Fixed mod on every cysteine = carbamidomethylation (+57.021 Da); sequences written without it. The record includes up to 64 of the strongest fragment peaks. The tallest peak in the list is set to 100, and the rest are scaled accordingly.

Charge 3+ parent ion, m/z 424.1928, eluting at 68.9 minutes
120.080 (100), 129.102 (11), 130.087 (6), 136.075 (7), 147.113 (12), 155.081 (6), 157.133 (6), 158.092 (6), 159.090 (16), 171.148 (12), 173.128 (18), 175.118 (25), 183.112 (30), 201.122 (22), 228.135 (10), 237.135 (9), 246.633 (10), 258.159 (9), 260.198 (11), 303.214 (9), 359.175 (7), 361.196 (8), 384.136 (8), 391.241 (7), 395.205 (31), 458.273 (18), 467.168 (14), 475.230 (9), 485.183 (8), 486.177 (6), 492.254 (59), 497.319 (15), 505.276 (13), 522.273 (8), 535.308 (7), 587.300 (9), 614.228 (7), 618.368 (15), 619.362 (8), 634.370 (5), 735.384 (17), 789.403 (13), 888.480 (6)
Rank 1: MDHTFFPGYR [0.99]
Elemental formula: C59H79N15O15S; Theoretical neutral mass: 1269.5601 Da; Bonds covered: 5 of 9; Taxon: Rattus norvegicus
Matched peaks:
| m/z | ion |
|---|---|
| 120.080 | immonium F |
| 136.075 | immonium Y |
| 155.081 | internal PG |
| 158.092 | y1-NH3 |
| 175.118 | y1 |
| 246.633 | y4^2+ |
| 384.136 | b3 |
| 395.205 | y3 |
| 467.168 | b4-H2O |
| 475.230 | y4-NH3 |
| 485.183 | b4 |
| 492.254 | y4 |

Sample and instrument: Species of origin: Rattus norvegicus. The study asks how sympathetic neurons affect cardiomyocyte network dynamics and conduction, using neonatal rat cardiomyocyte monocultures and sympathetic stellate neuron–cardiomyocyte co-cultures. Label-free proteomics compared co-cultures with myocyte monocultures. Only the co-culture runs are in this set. Digestion was done with trypsin. What were the spectra measured on? Q Exactive.